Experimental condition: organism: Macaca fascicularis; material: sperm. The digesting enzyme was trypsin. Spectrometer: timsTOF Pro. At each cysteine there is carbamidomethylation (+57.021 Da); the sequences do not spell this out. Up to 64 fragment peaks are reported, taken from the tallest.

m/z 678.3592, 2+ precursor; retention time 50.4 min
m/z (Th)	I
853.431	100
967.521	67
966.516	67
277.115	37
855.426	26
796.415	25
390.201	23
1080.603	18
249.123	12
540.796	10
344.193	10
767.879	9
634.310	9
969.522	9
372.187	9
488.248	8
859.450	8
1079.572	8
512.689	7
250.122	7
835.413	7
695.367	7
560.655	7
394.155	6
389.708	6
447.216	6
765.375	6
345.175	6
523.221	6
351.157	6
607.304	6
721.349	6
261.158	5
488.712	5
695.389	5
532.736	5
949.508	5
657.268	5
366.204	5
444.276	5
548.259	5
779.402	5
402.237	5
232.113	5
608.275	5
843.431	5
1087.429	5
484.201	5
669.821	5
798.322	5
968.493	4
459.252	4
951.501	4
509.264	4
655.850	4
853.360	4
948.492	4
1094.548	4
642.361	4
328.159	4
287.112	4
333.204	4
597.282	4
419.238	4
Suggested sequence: EFILGTSQFSVK (prob. 90%)
Elemental formula: C63H98N14O19
Mass error: -6.9 ppm
Intensity explained: 54%
Backbone bonds with an ion: 5 of 11
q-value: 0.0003
Neutral mass: 1354.704 Da
Explained peaks: 695.367: y6+; 796.415: y7+; 853.431: y8+; 966.516: y9+; 277.115: b2+; 390.201: b3+; 389.708: y7-H2O++; 835.413: y8-H2O+; 948.492: y9-H2O+; 372.187: b3-H2O+; 249.123: a2+; 261.158: int(FI); 967.521: y9+ isotope